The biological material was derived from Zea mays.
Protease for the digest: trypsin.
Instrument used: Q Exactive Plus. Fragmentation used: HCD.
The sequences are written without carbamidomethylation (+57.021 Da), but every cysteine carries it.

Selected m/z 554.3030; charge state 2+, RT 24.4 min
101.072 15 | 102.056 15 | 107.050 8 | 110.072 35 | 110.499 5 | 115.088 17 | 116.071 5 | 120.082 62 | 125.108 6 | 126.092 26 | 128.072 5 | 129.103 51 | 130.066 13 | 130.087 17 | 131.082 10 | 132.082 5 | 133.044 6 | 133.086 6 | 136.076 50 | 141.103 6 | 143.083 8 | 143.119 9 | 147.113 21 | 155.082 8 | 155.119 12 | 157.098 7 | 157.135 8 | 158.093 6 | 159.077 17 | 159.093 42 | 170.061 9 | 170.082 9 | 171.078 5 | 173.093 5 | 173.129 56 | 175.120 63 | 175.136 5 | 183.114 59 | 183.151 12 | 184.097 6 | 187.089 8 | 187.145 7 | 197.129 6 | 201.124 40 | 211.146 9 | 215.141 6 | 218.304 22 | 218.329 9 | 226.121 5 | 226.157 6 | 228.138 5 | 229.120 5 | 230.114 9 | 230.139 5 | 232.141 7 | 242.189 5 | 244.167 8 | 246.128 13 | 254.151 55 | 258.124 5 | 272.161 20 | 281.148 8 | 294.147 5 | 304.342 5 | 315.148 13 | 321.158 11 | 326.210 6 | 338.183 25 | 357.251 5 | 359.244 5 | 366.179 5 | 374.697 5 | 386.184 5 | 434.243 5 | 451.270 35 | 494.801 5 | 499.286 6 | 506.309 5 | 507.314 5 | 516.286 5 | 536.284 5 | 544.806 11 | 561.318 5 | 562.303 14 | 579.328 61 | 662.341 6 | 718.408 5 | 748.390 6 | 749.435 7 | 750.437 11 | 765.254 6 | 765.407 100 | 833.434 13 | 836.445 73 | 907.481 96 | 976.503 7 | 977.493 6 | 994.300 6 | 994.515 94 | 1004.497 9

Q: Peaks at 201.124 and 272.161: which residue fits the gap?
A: It works out to 71.037, which fits alanine (A) (residue mass 71.037).

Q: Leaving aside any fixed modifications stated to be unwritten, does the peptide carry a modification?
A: No modifications to list.

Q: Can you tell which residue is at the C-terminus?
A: Arginine [R].

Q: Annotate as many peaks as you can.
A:
m/z 175.120: y(1) +R
m/z 338.183: y(2) +Y
m/z 451.270: y(3) +L
m/z 579.328: y(4) +Q
m/z 765.407: y(5) +W
m/z 836.445: y(6) +A
m/z 907.481: y(7) +A
m/z 994.515: y(8) +S
m/z 201.124: b(2) +LS
m/z 272.161: b(3) +A
m/z 158.093: y(1)-NH3
m/z 321.158: y(2)-NH3
m/z 434.243: y(3)-NH3
m/z 561.318: y(4)-H2O
m/z 562.303: y(4)-NH3
m/z 374.697: y(5)-NH3^2
m/z 976.503: y(8)-H2O
m/z 977.493: y(8)-NH3
m/z 183.114: b(2)-H2O
m/z 254.151: b(3)-H2O
m/z 173.129: a(2)
m/z 244.167: a(3)
m/z 115.088: int AA-CO
m/z 131.082: int SA-CO
m/z 143.083: int AA
m/z 159.077: int SA
m/z 230.114: int SAA
m/z 258.124: int AW
m/z 315.148: int WQ
m/z 386.184: int AWQ
m/z 101.072: imm. Q
m/z 136.076: imm. Y
m/z 159.093: imm. W

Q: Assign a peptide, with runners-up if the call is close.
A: LSAAWQLYR
Conf.: secure
Next best: -

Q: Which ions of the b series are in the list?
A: b2 and b3.

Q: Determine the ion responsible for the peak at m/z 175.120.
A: m/z 175.120 represents y(1), namely the last residue (R), charge 1+.

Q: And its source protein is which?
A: Phosphoenolpyruvate carboxylase 1 (PEP1, P04711), residues 611 to 619; number of other genes with the same peptide: 7.